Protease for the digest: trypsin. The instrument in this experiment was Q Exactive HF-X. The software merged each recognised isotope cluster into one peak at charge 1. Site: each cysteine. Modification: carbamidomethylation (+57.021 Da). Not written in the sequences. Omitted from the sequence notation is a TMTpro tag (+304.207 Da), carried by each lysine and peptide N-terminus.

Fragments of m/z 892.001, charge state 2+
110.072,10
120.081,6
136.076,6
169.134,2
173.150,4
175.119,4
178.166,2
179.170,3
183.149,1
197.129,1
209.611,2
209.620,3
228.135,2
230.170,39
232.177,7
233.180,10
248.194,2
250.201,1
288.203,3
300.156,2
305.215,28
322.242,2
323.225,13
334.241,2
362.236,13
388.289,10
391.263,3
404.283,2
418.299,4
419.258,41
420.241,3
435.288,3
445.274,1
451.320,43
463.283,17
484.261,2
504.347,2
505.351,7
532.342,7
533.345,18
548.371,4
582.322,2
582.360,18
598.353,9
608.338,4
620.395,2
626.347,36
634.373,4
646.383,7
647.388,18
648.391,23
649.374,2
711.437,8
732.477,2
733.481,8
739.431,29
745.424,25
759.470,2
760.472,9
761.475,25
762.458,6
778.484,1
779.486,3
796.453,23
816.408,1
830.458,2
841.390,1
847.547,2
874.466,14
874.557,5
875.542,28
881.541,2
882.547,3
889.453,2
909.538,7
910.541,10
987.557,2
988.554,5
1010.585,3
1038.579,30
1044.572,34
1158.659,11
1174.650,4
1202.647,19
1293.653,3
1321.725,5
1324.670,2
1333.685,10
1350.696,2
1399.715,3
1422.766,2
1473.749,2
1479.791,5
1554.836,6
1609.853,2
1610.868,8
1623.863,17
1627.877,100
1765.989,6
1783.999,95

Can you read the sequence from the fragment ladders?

The uncharged mass of the precursor at m/z 892.001 (2+) is 1781.987 Da.

y series | from C-terminus | start H2O + H+ (19.018):
y1 451.320: +432.302 = K(+304.21)
y2 582.360: +131.040 = M
y3 745.424: +163.064 = Y
y4 874.466: +129.042 = E
y5 987.557: +113.091 = L/I
y6 1044.572: +57.015 = G
Subtract the last y ion from the whole peptide (MH+): 738.42 = a stretch that the mass alone does not identify

b ladder, starting at 1.007 for a proton, read from the N-terminus:
b1 362.236: +361.229 = G with the terminal +304.21
b2 463.283: +101.047 = T
b3 626.347: +163.064 = Y
b4 739.431: +113.084 = L/I
b5 796.453: +57.022 = G
b6 909.538: +113.085 = L/I
b7 1038.579: +129.041 = E
Subtracting water and the last b ion from MH+: 726.41 = a stretch that the mass alone does not identify

The peptide comes out as GTYIGLEYMK, calculated mass 1781.988 Da. Telling L from I takes more than these masses.

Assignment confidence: 99%
Fragment assignments: 136.076 Y immonium, 300.156 internal GLE, 305.215 whole tag, 334.241 a1, 362.236 b1, 435.288 a2, 445.274 b2-18, 451.320 y1, 463.283 b2, 582.360 y2, 598.353 a3, 608.338 b3-18, 626.347 b3, 711.437 a4, 739.431 b4, 745.424 y3, 796.453 b5, 874.466 y4, 881.541 a6, 909.538 b6, 987.557 y5, 1010.585 a7, 1038.579 b7, 1044.572 y6